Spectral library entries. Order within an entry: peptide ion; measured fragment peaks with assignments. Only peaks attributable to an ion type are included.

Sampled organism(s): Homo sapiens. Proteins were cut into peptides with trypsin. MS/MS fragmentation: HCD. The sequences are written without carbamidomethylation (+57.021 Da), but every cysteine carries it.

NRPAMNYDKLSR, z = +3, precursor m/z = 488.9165
- 136.08;874 = immonium Y
- 169.10;26 = internal PA
- 175.12;223 = y1+
- 243.66;61 = y4-NH3++
- 244.13;42 = internal DK
- 252.17;195 = y4++
- 254.12;191 = b2-NH3+
- 262.15;339 = y2+
- 271.15;282 = b2+
- 309.68;69 = y5++
- 375.24;942 = y3+
- 391.21;203 = y6++
- 411.24;79 = a4+
- 439.24;750 = b4+
- 482.91;200 = prec-H2O+++
- 483.24;512 = prec-NH3+++
- 503.33;675 = y4+
- 542.29;190 = a5+
- 570.28;742 = b5+
- 597.80;274 = y10++
- 618.36;768 = y5+
- 684.32;1000 = b6+
- 781.42;339 = y6+
- 847.40;182 = b7+
- 878.44;76 = y7-NH3+
- 895.46;237 = y7+
- 945.39;201 = b8-NH3+
- 962.42;236 = b8+
ID confidence: 0.99